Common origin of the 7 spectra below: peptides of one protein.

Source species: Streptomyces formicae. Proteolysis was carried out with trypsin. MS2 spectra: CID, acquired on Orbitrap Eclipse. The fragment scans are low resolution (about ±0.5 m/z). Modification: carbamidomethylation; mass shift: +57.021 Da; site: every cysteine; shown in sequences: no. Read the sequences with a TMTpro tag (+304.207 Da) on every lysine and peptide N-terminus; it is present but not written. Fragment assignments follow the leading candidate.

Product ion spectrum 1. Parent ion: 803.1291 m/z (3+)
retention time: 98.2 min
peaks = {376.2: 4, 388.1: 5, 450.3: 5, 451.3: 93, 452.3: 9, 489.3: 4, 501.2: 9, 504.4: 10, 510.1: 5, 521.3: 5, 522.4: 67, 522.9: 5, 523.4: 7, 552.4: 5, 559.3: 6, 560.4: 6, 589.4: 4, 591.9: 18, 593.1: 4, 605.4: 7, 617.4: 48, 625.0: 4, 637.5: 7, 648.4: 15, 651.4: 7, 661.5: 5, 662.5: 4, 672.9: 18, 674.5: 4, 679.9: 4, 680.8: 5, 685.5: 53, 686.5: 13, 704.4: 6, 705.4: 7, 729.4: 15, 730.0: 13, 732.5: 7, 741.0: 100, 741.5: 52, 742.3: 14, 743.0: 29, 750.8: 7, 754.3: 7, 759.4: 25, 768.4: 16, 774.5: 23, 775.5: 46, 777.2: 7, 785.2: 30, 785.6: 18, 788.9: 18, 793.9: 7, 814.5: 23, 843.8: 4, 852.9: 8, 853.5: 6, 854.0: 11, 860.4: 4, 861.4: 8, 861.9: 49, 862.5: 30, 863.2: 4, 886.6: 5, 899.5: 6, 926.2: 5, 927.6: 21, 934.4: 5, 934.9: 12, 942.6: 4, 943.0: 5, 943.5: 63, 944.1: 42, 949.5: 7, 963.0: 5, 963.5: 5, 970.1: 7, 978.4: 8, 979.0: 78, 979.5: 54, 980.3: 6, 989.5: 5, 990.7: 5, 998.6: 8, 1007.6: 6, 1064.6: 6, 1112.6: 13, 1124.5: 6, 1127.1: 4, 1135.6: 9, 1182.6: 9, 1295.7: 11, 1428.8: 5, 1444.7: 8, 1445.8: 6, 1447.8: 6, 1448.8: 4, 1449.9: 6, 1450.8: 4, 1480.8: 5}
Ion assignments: y1+ at 451.3 | y2+ at 522.4 | y3+ at 685.5 | y4+ at 814.5 | y5+ at 927.6 | y6+ at 998.6 | y7+ at 1112.6 | b1+ at 376.2 | b2+ at 489.3 | b4+ at 661.5 | b5+ at 774.5 | b9+ at 1182.6 | b9++ at 591.9 | b10+ at 1295.7 | b10++ at 648.4 | b11++ at 705.4 | b12+ at 1480.8 | b12++ at 741.0 | b14++ at 861.9 | b15++ at 943.5 | b16++ at 979.0 | y2-H2O+ at 504.4 | y1+ isotope at 452.3 | y3+ isotope at 686.5
Interpretation: AIATLSTGYLNALEYAK
Certainty: secure, 99%
Next best: none in contention

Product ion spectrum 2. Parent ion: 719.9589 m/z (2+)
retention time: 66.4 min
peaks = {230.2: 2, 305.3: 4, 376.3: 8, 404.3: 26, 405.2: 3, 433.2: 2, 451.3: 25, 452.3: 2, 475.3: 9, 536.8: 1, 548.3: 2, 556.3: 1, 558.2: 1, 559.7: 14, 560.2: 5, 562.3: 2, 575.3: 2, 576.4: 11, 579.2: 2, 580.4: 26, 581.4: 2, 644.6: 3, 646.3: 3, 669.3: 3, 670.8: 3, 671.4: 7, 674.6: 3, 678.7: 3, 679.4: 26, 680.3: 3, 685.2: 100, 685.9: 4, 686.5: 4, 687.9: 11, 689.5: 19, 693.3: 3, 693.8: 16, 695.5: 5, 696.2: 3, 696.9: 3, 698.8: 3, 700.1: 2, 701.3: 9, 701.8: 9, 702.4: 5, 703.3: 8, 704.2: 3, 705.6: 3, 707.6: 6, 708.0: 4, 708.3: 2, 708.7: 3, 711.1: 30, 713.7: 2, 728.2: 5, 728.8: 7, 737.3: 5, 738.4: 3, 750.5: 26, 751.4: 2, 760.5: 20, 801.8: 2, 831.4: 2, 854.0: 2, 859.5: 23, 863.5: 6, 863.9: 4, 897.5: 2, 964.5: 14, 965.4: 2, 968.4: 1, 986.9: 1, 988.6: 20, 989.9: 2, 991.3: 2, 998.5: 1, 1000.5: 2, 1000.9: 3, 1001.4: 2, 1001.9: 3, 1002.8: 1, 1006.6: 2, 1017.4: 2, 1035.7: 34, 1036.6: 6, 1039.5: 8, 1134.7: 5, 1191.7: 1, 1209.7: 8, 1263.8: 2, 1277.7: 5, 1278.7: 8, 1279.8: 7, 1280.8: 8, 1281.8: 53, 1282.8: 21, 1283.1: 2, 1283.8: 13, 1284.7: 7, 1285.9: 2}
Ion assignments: y1+ at 451.3 | y2+ at 580.4 | y3+ at 679.4 | y4+ at 750.5 | y5+ at 863.5 | y6+ at 964.5 | y7+ at 1035.7 | b1+ at 404.3 | b2+ at 475.3 | b3+ at 576.4 | b4+ at 689.5 | b5+ at 760.5 | b6+ at 859.5 | b7+ at 988.6 | y2-H2O+ at 562.3 | b4-H2O+ at 671.4 | a1+ at 376.3 | precursor-H2O++ at 711.1 | b1+ isotope at 405.2 | y1+ isotope at 452.3 | y2+ isotope at 581.4 | y3+ isotope at 680.3 | y4+ isotope at 751.4 | y6+ isotope at 965.4 | y7+ isotope at 1036.6
Interpretation: VATIAVEK
Certainty: secure, 99%
Next best: none in contention

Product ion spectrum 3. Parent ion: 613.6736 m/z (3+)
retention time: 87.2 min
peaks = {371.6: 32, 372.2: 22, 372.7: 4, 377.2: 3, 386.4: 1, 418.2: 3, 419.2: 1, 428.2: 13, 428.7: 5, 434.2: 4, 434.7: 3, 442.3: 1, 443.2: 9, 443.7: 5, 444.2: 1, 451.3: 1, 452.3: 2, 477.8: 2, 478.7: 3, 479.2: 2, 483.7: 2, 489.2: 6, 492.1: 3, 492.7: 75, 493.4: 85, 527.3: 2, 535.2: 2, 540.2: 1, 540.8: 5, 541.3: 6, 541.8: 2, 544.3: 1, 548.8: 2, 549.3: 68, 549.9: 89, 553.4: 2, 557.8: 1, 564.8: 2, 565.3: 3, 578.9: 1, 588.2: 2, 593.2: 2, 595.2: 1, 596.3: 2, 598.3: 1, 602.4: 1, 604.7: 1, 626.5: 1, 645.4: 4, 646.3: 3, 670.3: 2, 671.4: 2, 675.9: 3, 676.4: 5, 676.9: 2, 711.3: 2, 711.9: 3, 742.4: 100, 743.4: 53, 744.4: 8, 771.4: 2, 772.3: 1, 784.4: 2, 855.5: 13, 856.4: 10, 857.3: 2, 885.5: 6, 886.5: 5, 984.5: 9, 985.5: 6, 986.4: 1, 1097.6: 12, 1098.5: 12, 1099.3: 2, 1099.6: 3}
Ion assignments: y3+ at 418.2 | y4+ at 489.2 | y6+ at 645.4 | y7+ at 742.4 | y7++ at 371.6 | y8+ at 855.5 | y8++ at 428.2 | b3+ at 670.3 | b4+ at 771.4 | b5+ at 885.5 | b5++ at 443.2 | b6+ at 984.5 | b6++ at 492.7 | b7+ at 1097.6 | b7++ at 549.3 | b10++ at 675.9 | y7+ isotope at 743.4 | b4+ isotope at 772.3 | b6+ isotope at 985.5
Interpretation: FFATNVLPGVANER
Certainty: secure, 99%
Next best: none in contention

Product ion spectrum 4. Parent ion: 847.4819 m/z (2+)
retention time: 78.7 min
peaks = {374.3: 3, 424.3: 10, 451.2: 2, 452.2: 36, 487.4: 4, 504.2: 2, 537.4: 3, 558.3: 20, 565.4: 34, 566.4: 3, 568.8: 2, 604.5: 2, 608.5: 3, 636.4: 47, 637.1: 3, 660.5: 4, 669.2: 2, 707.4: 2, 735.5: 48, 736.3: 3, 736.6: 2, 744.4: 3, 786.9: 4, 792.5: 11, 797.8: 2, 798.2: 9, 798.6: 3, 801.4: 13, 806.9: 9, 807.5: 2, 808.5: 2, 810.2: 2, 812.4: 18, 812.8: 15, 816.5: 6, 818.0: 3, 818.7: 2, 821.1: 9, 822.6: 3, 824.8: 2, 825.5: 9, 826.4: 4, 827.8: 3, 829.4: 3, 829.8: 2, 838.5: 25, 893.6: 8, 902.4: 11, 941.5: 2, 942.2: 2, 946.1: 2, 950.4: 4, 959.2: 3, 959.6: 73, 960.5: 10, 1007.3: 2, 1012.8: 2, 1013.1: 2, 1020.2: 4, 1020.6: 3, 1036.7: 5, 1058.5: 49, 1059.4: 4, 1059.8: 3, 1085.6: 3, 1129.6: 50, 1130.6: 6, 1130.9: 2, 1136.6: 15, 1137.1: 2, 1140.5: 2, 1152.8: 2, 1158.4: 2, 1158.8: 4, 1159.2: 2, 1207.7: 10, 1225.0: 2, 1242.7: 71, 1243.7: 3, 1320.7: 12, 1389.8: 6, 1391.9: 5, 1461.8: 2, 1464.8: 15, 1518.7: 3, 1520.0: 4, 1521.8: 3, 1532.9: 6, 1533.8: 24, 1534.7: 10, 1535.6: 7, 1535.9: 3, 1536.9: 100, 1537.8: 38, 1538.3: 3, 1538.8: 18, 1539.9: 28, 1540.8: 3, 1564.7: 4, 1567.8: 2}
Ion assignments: y4+ at 374.3 | y5+ at 487.4 | y6+ at 558.3 | y8+ at 744.4 | y9+ at 801.4 | y10+ at 902.4 | y11+ at 959.6 | y12+ at 1058.5 | y13+ at 1129.6 | y14+ at 1242.7 | b1+ at 452.2 | b3+ at 636.4 | b4+ at 735.5 | b5+ at 792.5 | b6+ at 893.6 | b9+ at 1136.6 | b10+ at 1207.7 | b11+ at 1320.7 | b12+ at 1391.9 | y11-H2O+ at 941.5 | a1+ at 424.3 | a2+ at 537.4 | a3+ at 608.5 | a4+ at 707.4 | b2+ or y13++ at 565.4 | precursor-H2O++ at 838.5 | b4+ isotope at 736.3 | y11+ isotope at 960.5 | y12+ isotope at 1059.4 | y13+ isotope at 1130.6 | y14+ isotope at 1243.7
Interpretation: FLAVGTGGEALAGAR
Certainty: secure, 99%
Next best: none in contention

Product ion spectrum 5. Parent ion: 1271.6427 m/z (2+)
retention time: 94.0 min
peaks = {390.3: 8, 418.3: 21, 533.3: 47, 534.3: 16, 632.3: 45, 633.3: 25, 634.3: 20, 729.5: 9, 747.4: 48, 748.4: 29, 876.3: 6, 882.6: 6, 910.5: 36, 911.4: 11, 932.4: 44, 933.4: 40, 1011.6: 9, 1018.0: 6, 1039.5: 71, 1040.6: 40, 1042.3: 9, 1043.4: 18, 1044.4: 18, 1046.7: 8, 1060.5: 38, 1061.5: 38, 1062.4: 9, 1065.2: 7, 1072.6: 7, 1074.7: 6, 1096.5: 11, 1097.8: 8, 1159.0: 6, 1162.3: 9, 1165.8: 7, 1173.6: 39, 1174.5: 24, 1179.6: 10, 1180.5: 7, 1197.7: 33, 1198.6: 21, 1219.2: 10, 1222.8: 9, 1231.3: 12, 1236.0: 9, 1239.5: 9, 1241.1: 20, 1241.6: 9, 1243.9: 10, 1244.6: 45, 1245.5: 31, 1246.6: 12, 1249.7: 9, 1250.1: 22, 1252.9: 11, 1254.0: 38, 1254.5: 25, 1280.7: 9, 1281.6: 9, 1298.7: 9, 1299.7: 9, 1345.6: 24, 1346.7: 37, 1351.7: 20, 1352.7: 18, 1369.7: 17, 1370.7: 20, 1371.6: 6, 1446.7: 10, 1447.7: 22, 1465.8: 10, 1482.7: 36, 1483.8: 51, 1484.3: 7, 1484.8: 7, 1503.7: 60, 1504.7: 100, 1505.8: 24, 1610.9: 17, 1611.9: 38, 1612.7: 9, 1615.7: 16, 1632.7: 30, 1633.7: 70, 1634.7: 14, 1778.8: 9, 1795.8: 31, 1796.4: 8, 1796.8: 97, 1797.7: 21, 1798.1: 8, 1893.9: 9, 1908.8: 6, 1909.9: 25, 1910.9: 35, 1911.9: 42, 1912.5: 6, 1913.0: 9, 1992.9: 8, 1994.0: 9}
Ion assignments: y4+ at 632.3 | y7+ at 932.4 | y8+ at 1060.5 | y9+ at 1173.6 | y10+ at 1244.6 | y11+ at 1345.6 | y12+ at 1446.7 | y13+ at 1503.7 | y14+ at 1632.7 | y15+ at 1795.8 | y16+ at 1908.8 | b1+ at 418.3 | b2+ at 533.3 | b3+ at 634.3 | b5+ at 910.5 | b6+ at 1039.5 | b7+ at 1096.5 | b8+ at 1197.7 | b9+ at 1298.7 | b10+ at 1369.7 | b11+ at 1482.7 | b12+ at 1610.9 | b15+ at 1910.9 | y8-NH3+ at 1043.4 | y14-NH3+ at 1615.7 | y17-NH3+ at 1992.9 | b4-H2O+ at 729.5 | b8-H2O+ at 1179.6 | b9-H2O+ at 1280.7 | b10-H2O+ at 1351.7 | b15-NH3+ at 1893.9 | a1+ at 390.3 | a5+ at 882.6 | a6+ at 1011.6 | b4+ or y5+ at 747.4 | y15-NH3+ or b14-NH3+ at 1778.8 | b2+ isotope at 534.3 | y4+ isotope at 633.3 | b5+ isotope at 911.4 | b6+ isotope at 1040.6 | y9+ isotope at 1174.5 | b8-H2O+ isotope at 1180.5 | b8+ isotope at 1198.6 | y10+ isotope at 1245.5 | b9-H2O+ isotope at 1281.6 | b9+ isotope at 1299.7 | b10-H2O+ isotope at 1352.7 | b15+ isotope at 1911.9 | y17-NH3+ isotope at 1994.0
Interpretation: IDTLYEGTTAIQGQDYFFR
Certainty: secure, 99%
Next best: none in contention

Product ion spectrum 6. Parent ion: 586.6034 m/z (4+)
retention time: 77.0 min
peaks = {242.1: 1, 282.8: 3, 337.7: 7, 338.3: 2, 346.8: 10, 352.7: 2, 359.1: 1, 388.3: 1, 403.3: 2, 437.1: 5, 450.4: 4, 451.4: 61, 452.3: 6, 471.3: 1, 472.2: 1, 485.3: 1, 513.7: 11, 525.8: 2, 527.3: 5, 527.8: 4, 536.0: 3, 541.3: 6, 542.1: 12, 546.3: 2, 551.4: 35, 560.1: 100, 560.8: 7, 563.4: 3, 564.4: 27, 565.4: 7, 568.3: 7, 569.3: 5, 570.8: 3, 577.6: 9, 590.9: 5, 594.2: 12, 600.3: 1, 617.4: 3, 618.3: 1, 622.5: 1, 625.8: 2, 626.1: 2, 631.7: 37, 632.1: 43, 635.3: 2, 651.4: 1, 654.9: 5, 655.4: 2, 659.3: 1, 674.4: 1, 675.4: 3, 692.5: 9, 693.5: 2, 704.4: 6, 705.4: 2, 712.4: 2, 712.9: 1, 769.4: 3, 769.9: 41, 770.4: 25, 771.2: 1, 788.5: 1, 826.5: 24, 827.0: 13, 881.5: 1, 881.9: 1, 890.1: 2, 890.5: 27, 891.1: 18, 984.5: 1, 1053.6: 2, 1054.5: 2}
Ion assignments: y1+ at 451.4 | y2+ at 564.4 | y2++ at 282.8 | y3+ at 692.5 | y3++ at 346.8 | y8++ at 632.1 | b8++ at 541.3 | b9++ at 590.9 | b10++ at 654.9 | b12++ at 769.9 | b13++ at 826.5 | b14++ at 890.5 | y3-NH3+ at 675.4 | y1+ isotope at 452.3 | y2+ isotope at 565.4 | y3+ isotope at 693.5
Interpretation: ALVLHTAAVQDDIQIK
Certainty: secure, 99%
Next best: none in contention

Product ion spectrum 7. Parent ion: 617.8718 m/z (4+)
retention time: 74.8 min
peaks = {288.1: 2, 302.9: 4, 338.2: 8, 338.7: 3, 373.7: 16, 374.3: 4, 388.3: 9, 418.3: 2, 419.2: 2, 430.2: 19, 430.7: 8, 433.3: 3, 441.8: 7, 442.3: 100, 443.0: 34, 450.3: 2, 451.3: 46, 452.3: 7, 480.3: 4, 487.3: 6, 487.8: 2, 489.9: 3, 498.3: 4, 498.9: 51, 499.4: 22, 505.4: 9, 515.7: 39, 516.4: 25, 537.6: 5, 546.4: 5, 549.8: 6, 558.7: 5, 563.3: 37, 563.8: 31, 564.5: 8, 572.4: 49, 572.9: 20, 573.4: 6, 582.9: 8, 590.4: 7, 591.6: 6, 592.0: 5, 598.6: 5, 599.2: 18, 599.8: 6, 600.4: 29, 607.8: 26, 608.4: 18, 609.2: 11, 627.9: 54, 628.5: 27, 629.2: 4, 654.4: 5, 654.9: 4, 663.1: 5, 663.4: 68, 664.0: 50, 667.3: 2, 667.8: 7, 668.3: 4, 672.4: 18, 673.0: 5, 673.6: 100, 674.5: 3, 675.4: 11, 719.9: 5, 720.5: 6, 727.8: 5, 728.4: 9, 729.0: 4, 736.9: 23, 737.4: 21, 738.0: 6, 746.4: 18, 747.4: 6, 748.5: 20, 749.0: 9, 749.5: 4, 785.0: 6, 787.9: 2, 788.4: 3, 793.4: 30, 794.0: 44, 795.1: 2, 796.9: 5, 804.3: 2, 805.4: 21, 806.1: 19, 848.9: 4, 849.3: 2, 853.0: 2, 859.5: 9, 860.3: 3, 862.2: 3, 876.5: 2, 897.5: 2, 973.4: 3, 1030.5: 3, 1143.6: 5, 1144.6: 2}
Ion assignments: y1+ at 451.3 | y2++ at 442.3 | y3++ at 498.9 | y5++ at 627.9 | y7++ at 719.9 | y8++ at 748.5 | y9++ at 805.4 | y10++ at 862.2 | b1+ at 419.2 | b4+ at 675.4 | b5+ at 746.4 | b6+ at 859.5 | b7+ at 973.4 | b8+ at 1030.5 | b8++ at 515.7 | b9+ at 1143.6 | b9++ at 572.4 | b10++ at 607.8 | b11++ at 672.4 | b12++ at 736.9 | b13++ at 793.4 | b9-H2O++ or y4++ at 563.3 | b11-H2O++ or y6++ at 663.4 | y1+ isotope at 452.3 | b5+ isotope at 747.4 | b9+ isotope at 1144.6
Interpretation: NQGAALNGLAEEIKK
Certainty: secure, 99%
Next best: none in contention

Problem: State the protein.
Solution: Broad-specificity linear acyl-CoA dehydrogenase FadE5 (KY5_4145c, A0A291QCH4).

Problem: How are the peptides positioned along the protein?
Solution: VATIAVEK (149-156), AIATLSTGYLNALEYAK (306-322), ALVLHTAAVQDDIQIK (365-380), IDTLYEGTTAIQGQDYFFR (440-458), NQGAALNGLAEEIKK (463-477), FLAVGTGGEALAGAR (478-492), FFATNVLPGVANER (577-590).

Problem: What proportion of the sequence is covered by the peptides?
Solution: Of 608 residues, they cover 104 (17%).